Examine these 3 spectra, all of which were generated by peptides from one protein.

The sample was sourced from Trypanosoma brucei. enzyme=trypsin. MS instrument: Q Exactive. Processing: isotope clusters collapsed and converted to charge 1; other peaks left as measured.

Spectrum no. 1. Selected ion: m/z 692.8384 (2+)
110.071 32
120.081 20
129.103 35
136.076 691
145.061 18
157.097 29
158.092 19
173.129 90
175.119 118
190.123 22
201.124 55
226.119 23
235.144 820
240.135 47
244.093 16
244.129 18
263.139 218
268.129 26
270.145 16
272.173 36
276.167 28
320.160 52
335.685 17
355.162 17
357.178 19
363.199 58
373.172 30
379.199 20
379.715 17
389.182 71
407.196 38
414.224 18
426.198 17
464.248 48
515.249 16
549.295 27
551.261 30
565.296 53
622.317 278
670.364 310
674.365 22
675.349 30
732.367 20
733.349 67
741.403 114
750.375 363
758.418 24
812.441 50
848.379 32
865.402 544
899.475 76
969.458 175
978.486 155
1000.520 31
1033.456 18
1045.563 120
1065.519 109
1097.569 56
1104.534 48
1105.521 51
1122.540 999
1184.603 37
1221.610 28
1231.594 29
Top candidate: YVGSIDQGTTSTR (confident, 99%)
What each peak is:
175.119: y1
276.167: y2
363.199: y3
464.248: y4
565.296: y5
622.317: y6
750.375: y7
865.402: y8
978.486: y9
1065.519: y10
1122.540: y11
1221.610: y12
263.139: b2
320.160: b3
407.196: b4
158.092: y1-17
732.367: y7-18
733.349: y7-17
848.379: y8-17
1104.534: y11-18
1105.521: y11-17
389.182: b4-18
235.144: a2
379.199: a4
129.103: int(VG-28)
145.061: int(GS)
157.097: int(VG)
173.129: int(SI-28)
201.124: int(SI)
226.119: int(VGS-18)
244.093: int(DQ)
244.129: int(VGS)
357.178: int(IDQ)
373.172: int(GSID)
136.076: immonium Y

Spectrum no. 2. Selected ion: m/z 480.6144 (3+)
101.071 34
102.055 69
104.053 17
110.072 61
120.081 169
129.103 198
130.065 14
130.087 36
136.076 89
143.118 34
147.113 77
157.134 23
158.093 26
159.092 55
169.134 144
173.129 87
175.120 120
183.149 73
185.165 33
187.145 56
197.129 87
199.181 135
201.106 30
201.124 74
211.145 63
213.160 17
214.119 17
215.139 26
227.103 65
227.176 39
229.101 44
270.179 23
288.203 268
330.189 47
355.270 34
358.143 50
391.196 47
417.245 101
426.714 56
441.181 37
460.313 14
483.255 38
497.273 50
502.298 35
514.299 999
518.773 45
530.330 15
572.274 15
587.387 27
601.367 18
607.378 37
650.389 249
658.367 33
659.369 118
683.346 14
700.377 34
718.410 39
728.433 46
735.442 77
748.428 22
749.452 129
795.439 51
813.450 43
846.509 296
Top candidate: LKIPMETLPEIR (confident, 99%)
What each peak is:
175.120: y1
288.203: y2
417.245: y3
514.299: y4
728.433: y6
355.270: b3
813.450: b7
158.093: y1-17
497.273: y4-17
169.134: b3-18(2+)
795.439: b7-18
358.143: int(PME)
572.274: int(PMETL)
102.055: immonium E
104.053: immonium M

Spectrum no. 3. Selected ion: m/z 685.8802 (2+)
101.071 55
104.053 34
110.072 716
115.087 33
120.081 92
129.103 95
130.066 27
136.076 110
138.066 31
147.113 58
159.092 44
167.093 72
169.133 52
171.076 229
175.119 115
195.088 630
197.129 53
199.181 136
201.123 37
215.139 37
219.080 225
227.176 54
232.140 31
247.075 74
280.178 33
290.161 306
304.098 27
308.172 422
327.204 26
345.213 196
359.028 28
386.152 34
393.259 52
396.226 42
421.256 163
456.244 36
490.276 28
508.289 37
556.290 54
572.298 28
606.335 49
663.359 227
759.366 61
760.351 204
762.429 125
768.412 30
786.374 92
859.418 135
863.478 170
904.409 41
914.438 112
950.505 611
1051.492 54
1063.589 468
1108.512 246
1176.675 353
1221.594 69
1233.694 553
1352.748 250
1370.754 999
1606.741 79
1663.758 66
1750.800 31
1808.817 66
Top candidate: HGLLSTVGFQVGR (confident, 99%)
What each peak is:
175.119: y1
232.140: y2
606.335: y5
663.359: y6
762.429: y7
863.478: y8
950.505: y9
1063.589: y10
1176.675: y11
1233.694: y12
195.088: b2
308.172: b3
421.256: b4
508.289: b5
290.161: b3-18
490.276: b5-18
167.093: a2
280.178: a3
393.259: a4
1370.754: parent
199.181: int(LL-28)
201.123: int(LS)
227.176: int(LL)
101.071: immonium Q
110.072: immonium H
120.081: immonium F

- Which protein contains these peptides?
  Glycerol kinase, glycosomal (GK, Q9NJP9).

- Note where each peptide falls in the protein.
  YVGSIDQGTTSTR (3-15), LKIPMETLPEIR (211-222), HGLLSTVGFQVGR (293-305).

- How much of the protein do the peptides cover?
  Sequence coverage is 7% (38 of 512 residues).